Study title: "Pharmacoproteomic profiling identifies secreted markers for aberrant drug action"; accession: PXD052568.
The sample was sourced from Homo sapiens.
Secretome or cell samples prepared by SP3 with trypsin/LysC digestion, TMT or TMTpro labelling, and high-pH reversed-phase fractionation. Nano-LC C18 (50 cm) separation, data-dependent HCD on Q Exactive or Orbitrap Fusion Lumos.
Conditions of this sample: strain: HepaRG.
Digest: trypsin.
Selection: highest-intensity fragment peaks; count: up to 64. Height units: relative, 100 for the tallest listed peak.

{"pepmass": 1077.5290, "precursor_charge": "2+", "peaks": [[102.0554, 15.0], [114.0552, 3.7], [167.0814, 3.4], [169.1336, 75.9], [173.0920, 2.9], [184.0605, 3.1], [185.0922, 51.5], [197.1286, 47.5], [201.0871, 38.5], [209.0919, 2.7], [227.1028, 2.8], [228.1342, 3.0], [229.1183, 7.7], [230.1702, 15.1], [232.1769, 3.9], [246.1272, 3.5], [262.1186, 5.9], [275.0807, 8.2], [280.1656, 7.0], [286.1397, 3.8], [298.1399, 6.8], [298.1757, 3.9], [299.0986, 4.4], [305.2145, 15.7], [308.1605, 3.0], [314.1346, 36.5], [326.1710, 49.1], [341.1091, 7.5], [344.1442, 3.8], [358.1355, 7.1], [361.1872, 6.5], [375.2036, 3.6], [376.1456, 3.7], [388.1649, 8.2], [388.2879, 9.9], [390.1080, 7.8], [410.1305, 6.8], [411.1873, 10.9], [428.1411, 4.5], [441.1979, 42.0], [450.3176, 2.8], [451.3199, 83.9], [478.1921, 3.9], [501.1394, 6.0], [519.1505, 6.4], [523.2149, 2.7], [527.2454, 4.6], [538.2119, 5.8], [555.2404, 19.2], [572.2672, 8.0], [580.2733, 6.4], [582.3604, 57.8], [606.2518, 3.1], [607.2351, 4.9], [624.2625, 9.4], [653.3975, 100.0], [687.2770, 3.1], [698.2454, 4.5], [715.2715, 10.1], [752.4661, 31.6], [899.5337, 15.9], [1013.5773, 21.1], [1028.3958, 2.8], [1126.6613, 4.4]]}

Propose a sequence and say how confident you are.
[+42.0106]-AAEPVEDNC[+57.0215]INFVAMK[+304.2071] - firm

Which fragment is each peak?
| m/z | ion |
|---|---|
| 653.3975 | y3 |
| 451.3199 | y1 |
| 169.1336 | PV-CO internal |
| 582.3604 | y2 |
| 185.0922 | b2 |
| 326.1710 | EPV internal |
| 197.1286 | PV internal |
| 441.1979 | PVED internal |
| 201.0871 | AE internal |
| 314.1346 | b3 |
| 752.4661 | y4 |
| 1013.5773 | y6 |
| 555.2404 | PVEDN internal |
| 899.5337 | y5 |
| 305.2145 | cleaved tag |
| 102.0554 | imm. E |
| 411.1873 | b4 |
| 715.2715 | PVEDNC[+57.0215] internal |
| 275.0807 | NC[+57.0215] internal |
| 388.1649 | NC[+57.0215]I internal |
| 390.1080 | DNC[+57.0215] internal |
| 229.1183 | VE internal |
| 298.1399 | AEP internal |
| 361.1872 | NFV internal |
| 519.1505 | EDNC[+57.0215] internal |
| 262.1186 | NF internal |
| 1126.6613 | y7 |
| 286.1397 | a3 |
| 344.1442 | VED internal |
| 114.0552 | b1 |
| 375.2036 | INF internal |
| 167.0814 | b2-H2O |
| 308.1605 | EPV-H2O internal |
| 228.1342 | IN internal |
| 173.0920 | AE-CO internal |
| 1028.3958 | b9 |
| 227.1028 | EP internal |
| 209.0919 | EP-H2O internal |

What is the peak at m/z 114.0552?
The ion observed at m/z 114.0552 is b1. It represents the first residue (A), charge 1+.